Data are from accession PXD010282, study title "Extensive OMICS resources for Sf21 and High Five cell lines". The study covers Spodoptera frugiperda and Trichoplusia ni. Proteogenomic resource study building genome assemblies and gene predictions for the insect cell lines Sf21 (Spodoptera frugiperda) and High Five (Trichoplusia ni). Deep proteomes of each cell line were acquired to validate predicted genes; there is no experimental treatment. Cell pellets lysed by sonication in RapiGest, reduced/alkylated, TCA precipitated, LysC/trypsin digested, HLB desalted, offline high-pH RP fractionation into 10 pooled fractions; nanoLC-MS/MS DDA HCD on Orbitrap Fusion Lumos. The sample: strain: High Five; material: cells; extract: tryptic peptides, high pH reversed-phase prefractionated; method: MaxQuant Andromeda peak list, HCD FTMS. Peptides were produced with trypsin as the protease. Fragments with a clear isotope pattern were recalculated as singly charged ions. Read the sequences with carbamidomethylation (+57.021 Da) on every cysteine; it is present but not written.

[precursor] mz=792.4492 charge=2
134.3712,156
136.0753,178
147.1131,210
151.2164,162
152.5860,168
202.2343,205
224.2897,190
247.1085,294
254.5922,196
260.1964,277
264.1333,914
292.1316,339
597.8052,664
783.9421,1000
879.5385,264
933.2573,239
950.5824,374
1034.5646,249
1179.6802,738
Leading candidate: QYLTQAHQLQLLK
Match confidence: confident, 99%
Molecular formula: C72H118N20O20
Calculated monoisotopic mass: 1582.8831 Da
Matched intensity: 73%
Cleavages seen: 6 of 12
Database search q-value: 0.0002
Measured neutral mass: 1582.884 Da
Order not shown by the fragments: Q1-Y2, T4-Q5, H7-L11
Labelled peaks:
136.0753,Imm-Y
147.1131,y1+
260.1964,y2+
264.1333,a2+
292.1316,b2+
597.8052,b10-NH3++
783.9421,parent-NH3++
879.5385,y7+
950.5824,y8+
1179.6802,y10+